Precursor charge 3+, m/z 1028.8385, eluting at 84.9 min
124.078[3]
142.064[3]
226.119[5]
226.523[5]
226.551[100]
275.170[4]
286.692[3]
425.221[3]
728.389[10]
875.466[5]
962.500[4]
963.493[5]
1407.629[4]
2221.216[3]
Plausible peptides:
1. ILPQVC(+57.02)VGQGYGMTETSTTVSFPQIDQK (60%)
Ion assignments:
  728.39 y6
  875.47 y7
  962.50 y8
  275.17 y2

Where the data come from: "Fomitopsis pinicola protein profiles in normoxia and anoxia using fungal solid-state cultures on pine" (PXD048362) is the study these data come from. Species: Fomitopsis pinicola. Peptides were generated by digestion with trypsin. Spectra were acquired on Orbitrap Exploris 480.